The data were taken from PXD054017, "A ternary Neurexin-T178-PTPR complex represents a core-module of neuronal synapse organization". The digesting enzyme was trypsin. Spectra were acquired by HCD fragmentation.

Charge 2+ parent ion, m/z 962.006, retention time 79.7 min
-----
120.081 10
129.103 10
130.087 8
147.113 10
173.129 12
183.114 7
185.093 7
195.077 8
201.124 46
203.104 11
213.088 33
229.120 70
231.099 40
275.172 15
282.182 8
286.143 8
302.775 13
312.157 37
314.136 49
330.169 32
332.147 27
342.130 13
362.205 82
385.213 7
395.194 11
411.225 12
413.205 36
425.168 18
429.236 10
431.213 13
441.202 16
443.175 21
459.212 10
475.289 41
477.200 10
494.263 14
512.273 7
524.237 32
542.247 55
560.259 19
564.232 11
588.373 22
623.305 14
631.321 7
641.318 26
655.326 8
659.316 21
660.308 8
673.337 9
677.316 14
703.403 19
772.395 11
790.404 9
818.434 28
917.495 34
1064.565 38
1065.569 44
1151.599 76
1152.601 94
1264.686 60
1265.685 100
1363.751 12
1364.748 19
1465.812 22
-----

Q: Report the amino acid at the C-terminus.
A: K, lysine.

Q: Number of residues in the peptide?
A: 18 residues in total.

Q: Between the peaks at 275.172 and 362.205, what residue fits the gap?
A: Gap: 87.033 | Match: serine (S) | Residue mass: 87.032

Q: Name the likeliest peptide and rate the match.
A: VETETVLSFVDDIISGAK
Est. probability: 99%

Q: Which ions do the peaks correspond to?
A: [(147.113, "y1"), (275.172, "y3"), (362.205, "y4"), (475.289, "y5"), (588.373, "y6"), (703.403, "y7"), (818.434, "y8"), (917.495, "y9"), (1064.565, "y10"), (1151.599, "y11"), (1264.686, "y12"), (1363.751, "y13"), (229.120, "b2"), (330.169, "b3"), (459.212, "b4"), (560.259, "b5"), (129.103, "y1-H2O"), (130.087, "y1-NH3"), (312.157, "b3-H2O"), (441.202, "b4-H2O"), (542.247, "b5-H2O"), (641.318, "b6-H2O"), (201.124, "a2"), (431.213, "a4"), (203.104, "internal-ET-CO"), (213.088, "internal-ET-H2O"), (231.099, "internal-ET"), (314.136, "internal-TET-H2O"), (332.147, "internal-TET"), (429.236, "internal-DIIS"), (477.200, "internal-FVDD"), (120.081, "F immonium"), (1065.569, "y10 iso1"), (1152.601, "y11 iso1"), (1364.748, "y13 iso1")]

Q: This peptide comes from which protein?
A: Astrotactin-1 (Astn1, Q61137, Mus musculus), residues 1081 to 1098; it is shared, with other genes numbering 1.

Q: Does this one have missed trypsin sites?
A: There are none.

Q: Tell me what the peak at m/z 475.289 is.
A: The signal at m/z 475.289 corresponds to y5, namely the last 5 residues (ISGAK), charge 1+.